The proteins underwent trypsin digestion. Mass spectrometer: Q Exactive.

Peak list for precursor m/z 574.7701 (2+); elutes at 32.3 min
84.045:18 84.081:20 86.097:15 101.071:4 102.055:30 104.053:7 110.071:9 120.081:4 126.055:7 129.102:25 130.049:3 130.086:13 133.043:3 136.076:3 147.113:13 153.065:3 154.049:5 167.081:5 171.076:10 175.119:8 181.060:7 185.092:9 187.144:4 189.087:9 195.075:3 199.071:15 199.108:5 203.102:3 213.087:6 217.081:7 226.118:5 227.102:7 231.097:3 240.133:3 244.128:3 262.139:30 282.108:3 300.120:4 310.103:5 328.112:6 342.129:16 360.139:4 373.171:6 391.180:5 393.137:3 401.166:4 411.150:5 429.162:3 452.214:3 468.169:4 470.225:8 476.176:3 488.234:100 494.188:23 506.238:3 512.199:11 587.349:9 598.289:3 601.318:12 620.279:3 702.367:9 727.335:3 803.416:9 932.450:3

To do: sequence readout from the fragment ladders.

The neutral mass of the precursor (m/z 574.7701, 2+) is 1147.526 Da.

y series, reading in from the C-terminus, initial value water plus a proton (19.018):
y1 147.113: +128.095 = K
y2 262.139: +115.026 = D
y3 391.180: +129.041 = E
y4 488.234: +97.054 = P
y5 601.318: +113.084 = L/I
y6 702.367: +101.049 = T
y7 803.416: +101.049 = T
y8 932.450: +129.034 = E
Mass difference, last y ion to MH+: 216.08 = perhaps D + T, or E + S (order unknown)

Reading, N- to C-terminus: [gap 216.08]ETTLPEDK (unresolved stretches are given as masses). Leu and Ile weigh the same, so both are written L.

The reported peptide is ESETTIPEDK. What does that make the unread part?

The gap of 216.08 is ES, calculated 216.075.
Calculated mass 1147.524 Da; observed 1147.526 Da.

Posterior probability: 99%
Labelled peaks: y4 at 488.234 | a1 at 102.055 | y2 at 262.139 | y1-H2O at 129.102 | Imm-K-NH3 at 84.081 | Imm-E-H2O at 84.045 | PED internal at 342.129 | Imm-L/I at 86.097 | b2-H2O at 199.071 | y1 at 147.113 | y1-NH3 at 130.086 | y5 at 601.318 | y7 at 803.416 | y6 at 702.367 | a2 at 189.087 | TT-H2O internal at 185.092 | y4-H2O at 470.225 | PE internal at 227.102 | b2 at 217.081 | y3-H2O at 373.171 | b3-H2O at 328.112 | ET-H2O internal at 213.087 | y3 at 391.180 | PE-CO internal at 199.108 | y8 at 932.450 | b4-H2O at 429.162 | ET internal at 231.097 | y2-H2O at 244.128 | TT internal at 203.102